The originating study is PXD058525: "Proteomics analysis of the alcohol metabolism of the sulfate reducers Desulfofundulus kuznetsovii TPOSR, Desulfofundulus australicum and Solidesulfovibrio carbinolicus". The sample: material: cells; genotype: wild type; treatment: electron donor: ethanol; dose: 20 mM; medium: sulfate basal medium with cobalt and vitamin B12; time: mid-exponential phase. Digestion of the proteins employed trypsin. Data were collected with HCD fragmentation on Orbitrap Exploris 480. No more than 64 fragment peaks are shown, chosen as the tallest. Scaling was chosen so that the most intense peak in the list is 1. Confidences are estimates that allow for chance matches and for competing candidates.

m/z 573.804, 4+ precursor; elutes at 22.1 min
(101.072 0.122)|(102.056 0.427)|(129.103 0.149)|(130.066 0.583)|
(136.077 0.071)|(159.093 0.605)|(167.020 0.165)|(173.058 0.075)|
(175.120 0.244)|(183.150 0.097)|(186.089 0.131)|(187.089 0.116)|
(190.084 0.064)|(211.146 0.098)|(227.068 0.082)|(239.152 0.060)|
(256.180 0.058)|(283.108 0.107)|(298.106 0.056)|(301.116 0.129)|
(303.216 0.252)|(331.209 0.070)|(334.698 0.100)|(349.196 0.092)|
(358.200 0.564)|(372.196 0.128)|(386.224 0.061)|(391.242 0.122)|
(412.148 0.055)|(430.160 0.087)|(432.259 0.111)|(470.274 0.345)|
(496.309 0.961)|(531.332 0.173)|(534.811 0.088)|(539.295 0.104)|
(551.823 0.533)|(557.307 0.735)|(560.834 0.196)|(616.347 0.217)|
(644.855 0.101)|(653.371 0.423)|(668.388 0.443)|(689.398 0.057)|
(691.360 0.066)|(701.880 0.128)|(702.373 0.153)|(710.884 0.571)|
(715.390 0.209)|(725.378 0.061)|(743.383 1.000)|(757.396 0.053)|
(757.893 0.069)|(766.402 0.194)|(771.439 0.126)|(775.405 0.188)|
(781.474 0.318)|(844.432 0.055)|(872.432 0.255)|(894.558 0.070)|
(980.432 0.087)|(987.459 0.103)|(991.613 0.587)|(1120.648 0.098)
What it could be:
1) VRVDSWEDGQEPILHVEKR	secure, 99%
Modified residues: none
Elemental formula: C100H158N30O32
Backbone bonds with an ion: 15 of 18
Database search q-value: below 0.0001
Source protein: Acyl-CoA dehydrogenase (C3Y92_01775, A0A4P6HGH3)
Location: 168-186
Peak identities:
y1	175.120
y2	303.216
y3	432.259
y4	531.332
y5	668.388
y5^2	334.698
y6	781.474
y6^2	391.242
y7	894.558
y8	991.613
y8^2	496.309
y8^3	331.209
y9	1120.648
y9^2	560.834
y11^2	653.371
y12^2	710.884
y13^2	775.405
b2	256.180
b4	470.274
b5	557.307
b6	743.383
b6^2	372.196
b7	872.432
b8	987.459
y9-H2O^2	551.823
y10-NH3^2	616.347
y11-NH3^2	644.855
y12-H2O^2	701.880
y12-NH3^2	702.373
y13-H2O^2	766.402
b2-NH3	239.152
b5-H2O	539.295
b6-H2O	725.378
a6	715.390
a7	844.432
int DG	173.058
int PI-CO	183.150
int GQ	186.089
int PI	211.146
int DGQ	301.116
int EDGQ	430.160
int PILHVE	689.398
Imm-Q	101.072
Imm-E	102.056
Imm-W	159.093